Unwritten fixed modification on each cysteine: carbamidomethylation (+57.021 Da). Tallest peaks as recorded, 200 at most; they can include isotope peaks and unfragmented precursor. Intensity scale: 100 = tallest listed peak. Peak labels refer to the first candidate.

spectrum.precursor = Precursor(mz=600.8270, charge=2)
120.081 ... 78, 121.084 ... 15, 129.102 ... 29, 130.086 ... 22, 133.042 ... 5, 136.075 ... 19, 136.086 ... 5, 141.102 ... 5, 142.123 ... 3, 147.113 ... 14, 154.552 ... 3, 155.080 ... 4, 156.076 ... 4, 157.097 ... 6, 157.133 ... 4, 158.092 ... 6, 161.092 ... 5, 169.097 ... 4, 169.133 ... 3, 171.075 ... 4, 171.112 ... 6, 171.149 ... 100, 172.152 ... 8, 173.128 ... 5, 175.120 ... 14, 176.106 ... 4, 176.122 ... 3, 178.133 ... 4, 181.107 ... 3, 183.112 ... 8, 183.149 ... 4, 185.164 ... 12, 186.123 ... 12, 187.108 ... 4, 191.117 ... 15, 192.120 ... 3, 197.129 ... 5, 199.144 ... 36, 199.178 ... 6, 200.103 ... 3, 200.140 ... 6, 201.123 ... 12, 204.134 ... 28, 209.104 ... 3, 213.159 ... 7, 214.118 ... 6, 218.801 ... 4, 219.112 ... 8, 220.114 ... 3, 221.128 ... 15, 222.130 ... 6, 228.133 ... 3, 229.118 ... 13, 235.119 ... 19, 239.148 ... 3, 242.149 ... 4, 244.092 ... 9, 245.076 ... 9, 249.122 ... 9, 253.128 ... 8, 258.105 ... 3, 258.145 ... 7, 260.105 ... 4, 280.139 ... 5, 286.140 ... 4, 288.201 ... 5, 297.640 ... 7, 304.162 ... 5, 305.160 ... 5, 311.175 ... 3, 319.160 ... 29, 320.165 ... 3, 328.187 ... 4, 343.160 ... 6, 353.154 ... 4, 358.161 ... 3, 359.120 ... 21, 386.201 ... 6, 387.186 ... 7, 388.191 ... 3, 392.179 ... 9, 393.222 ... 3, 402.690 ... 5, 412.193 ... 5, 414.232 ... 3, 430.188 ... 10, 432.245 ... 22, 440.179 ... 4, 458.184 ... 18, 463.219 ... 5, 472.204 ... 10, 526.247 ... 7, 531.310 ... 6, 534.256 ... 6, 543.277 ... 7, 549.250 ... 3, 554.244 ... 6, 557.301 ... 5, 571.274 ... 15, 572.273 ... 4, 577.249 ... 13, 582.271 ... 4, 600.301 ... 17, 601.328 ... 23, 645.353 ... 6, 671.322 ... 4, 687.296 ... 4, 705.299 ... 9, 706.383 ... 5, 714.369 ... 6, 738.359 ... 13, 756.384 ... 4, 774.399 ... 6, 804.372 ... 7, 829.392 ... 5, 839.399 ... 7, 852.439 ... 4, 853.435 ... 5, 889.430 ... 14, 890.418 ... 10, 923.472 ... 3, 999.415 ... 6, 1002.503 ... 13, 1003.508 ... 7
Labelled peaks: y(1) at 147.113 | y(2) at 204.134 | y(3) at 319.160 | y(4) at 432.245 | y(5) at 531.310 | y(6) at 645.353 | y(7) at 774.399 | y(8) at 889.430 | y(9) at 1002.503 | b(2) at 199.144 | y(1)-18 at 129.102 | y(1)-17 at 130.086 | y(2)-18 at 186.123 | y(2)-17 at 187.108 | y(4)-18 at 414.232 | y(7)-18 at 756.384 | a(2) at 171.149 | internal IN[+0.9840]G at 286.140 | internal VID at 328.187 | internal ENV at 343.160 | internal IDE at 358.161 | internal DEN at 359.120 | internal DENV at 458.184 | internal IDEN at 472.204 | a(2)+i at 172.152 | y(3)+i at 320.165 | y(9)+i at 1003.508
Top hit: VVIDENVIN[+0.9840]GK - very high
Formula: C52H89N13O19
Calculated mass: 1199.6398 Da
Mass error: -0.3 ppm
Matched intensity: 37%
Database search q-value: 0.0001
Protein match: ATP-dependent Clp protease ATP-binding subunit ClpX (clpX, B4EU54)
Organism: Proteus mirabilis
Order taken from the database: none

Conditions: Species in the dataset: Candida albicans and Proteus mirabilis HI4320. Recorded for this sample: strain: HI4320; medium: KBM cell culture medium; treatment: none (unconditioned medium); time: 5 h. The digestion used trypsin. The instrument was Q Exactive HF.